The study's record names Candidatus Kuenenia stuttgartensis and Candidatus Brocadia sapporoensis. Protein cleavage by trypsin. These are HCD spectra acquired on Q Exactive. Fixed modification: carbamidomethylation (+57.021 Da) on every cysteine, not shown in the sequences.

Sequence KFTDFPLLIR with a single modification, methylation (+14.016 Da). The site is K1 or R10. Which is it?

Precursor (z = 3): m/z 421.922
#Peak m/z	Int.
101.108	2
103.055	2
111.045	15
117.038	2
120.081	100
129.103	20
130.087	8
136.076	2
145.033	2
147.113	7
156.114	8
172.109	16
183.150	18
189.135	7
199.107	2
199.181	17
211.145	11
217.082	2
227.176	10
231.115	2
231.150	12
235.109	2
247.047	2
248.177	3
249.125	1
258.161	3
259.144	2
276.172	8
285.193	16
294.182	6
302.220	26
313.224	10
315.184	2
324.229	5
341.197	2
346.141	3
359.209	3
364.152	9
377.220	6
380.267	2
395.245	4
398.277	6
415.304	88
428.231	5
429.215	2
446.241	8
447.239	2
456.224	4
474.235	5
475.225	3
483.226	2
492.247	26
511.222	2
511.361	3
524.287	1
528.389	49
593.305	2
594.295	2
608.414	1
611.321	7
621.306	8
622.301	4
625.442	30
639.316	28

Answer: R10 (KFTDFPLLIR[+14.0157]). y3 at 415.304, y4 at 528.389 and y5 at 625.442 can be explained by R10 but not by K1.

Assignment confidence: fairly high
Peak annotations: 101.108: a1 | 120.081: Imm-F | 172.109: y1-NH3 | 183.150: internal PL-CO | 189.135: y1 | 199.181: internal LL-CO | 211.145: internal PL | 217.082: internal TD | 227.176: internal LL | 231.115: internal FT-H2O | 248.177: a2 | 249.125: internal FT | 258.161: b2-H2O | 259.144: b2-NH3 | 276.172: b2 | 285.193: y2-NH3 | 302.220: y2 | 313.224: y5 2+ | 324.229: internal PLL | 346.141: internal FTD-H2O | 359.209: b3-H2O | 364.152: internal FTD | 377.220: b3 | 398.277: y3-NH3 | 415.304: y3 | 474.235: b4-H2O | 475.225: b4-NH3 | 492.247: b4 | 511.222: internal FTDF | 511.361: y4-NH3 | 528.389: y4 | 608.414: y5-NH3 | 611.321: a5 | 621.306: b5-H2O | 625.442: y5 | 639.316: b5